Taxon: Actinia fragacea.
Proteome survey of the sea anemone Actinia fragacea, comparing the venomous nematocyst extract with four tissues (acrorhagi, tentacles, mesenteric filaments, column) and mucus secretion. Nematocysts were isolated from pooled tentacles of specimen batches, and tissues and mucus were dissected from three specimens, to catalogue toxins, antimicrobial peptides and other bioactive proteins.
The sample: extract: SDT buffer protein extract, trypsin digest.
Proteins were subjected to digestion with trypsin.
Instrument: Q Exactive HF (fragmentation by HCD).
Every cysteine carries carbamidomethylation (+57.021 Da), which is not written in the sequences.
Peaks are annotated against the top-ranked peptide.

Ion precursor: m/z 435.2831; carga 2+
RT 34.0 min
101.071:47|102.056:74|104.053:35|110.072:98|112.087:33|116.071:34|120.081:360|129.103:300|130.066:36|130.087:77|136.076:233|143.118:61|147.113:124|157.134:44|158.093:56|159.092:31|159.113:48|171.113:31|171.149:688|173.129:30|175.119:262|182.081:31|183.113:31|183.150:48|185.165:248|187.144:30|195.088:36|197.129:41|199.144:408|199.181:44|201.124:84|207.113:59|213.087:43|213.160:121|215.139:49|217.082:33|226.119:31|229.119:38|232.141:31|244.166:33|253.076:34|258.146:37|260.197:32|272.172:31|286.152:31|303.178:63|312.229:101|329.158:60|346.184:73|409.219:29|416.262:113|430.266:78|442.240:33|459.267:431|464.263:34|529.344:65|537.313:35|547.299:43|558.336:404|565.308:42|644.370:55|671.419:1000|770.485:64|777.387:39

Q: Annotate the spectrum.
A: y_1 +R 175.12 | y_2 +G 232.14 | y_3 +N 346.18 | y_4 +L 459.27 | y_5 +V 558.34 | y_6 +L 671.42 | y_7 +V 770.49 | b_2 +VV 199.14 | b_3 +L 312.23 | y_1-NH3 158.09 | y_3-NH3 329.16 | y_4-NH3 442.24 | a_2 171.15 | int. VL-CO 185.17 | int. VL 213.16 | R-NH3 immonium 112.09

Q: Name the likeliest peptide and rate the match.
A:
1) VVLVLNGR [near certain, 99%]